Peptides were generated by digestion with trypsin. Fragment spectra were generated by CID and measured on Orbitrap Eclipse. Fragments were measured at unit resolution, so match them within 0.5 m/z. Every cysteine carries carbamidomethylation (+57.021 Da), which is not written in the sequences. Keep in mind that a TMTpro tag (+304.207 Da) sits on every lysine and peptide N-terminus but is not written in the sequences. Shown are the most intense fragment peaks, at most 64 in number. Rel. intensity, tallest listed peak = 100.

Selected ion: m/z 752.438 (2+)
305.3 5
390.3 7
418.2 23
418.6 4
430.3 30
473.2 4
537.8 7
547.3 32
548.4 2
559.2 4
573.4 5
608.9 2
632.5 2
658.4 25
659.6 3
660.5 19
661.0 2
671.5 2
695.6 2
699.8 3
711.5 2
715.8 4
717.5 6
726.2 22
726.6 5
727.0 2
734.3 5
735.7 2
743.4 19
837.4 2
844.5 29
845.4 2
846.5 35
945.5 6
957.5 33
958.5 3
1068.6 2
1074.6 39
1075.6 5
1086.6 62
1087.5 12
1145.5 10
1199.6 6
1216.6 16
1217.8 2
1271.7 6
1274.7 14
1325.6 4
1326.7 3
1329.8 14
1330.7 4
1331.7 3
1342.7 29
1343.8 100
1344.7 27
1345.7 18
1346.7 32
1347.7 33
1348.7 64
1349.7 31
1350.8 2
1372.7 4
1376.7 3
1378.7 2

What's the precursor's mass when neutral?
1502.861 Da = 2 × (m/z − 1.00728).

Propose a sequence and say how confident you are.
1. IELGEVEAAIR [0.99]

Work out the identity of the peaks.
[(390.3, "a1+"), (418.2, "b1+"), (430.3, "y4+"), (547.3, "b2+"), (548.4, "b2+ 13C"), (559.2, "y5+"), (632.5, "a3+"), (658.4, "y6+"), (659.6, "y6+ 13C"), (660.5, "b3+"), (717.5, "b4+"), (743.4, "p-H2O++"), (844.5, "y8+"), (845.4, "y8+ 13C"), (846.5, "b5+"), (945.5, "b6+"), (957.5, "y9+"), (958.5, "y9+ 13C"), (1068.6, "y10-H2O+"), (1074.6, "b7+"), (1075.6, "b7+ 13C"), (1086.6, "y10+"), (1087.5, "y10+ 13C"), (1145.5, "b8+"), (1216.6, "b9+"), (1217.8, "b9+ 13C"), (1329.8, "b10+"), (1330.7, "b10+ 13C")]

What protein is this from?
Siderophore biosynthesis non-ribosomal peptide synthetase modules, Bacillibactin synthetase component F (KY5_0303c, A0A291Q0R2), residues 877 to 887.

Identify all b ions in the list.
b1, b2, b3, b4, b5, b6, b7, b8, b9 and b10.